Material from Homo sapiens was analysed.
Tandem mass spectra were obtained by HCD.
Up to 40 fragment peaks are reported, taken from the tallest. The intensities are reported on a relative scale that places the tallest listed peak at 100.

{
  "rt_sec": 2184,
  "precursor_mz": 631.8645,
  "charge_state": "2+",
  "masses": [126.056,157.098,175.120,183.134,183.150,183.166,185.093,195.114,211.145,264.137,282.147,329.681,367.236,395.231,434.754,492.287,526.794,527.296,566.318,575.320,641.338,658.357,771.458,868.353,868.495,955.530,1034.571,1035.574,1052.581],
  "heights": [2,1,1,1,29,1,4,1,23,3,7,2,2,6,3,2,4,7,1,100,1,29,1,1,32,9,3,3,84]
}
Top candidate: LPPSPIPSPTTR
Estimated confidence: secure, 99%
Calculated mass: 1261.7030 Da
Explained intensity: 96%
Cleavages seen: 7 of 11
Neutral mass: 1261.714 Da
Residues whose order the peaks leave open: P7-T11
Identified fragments:
m/z 157.10: internal PS-CO
m/z 175.12: y1
m/z 183.15: a2
m/z 185.09: internal PS
m/z 195.11: internal PP
m/z 211.15: b2
m/z 264.14: internal PPS-H2O
m/z 282.15: internal PPS
m/z 329.68: y6++
m/z 367.24: a4
m/z 395.23: b4
m/z 434.75: y8++
m/z 492.29: b5
m/z 526.79: y10++
m/z 566.32: y11-H2O++
m/z 575.32: y11++
m/z 658.36: y6
m/z 868.50: y8
m/z 955.53: y9
m/z 1034.57: y10-H2O
m/z 1035.57: y10-H2O M+1
m/z 1052.58: y10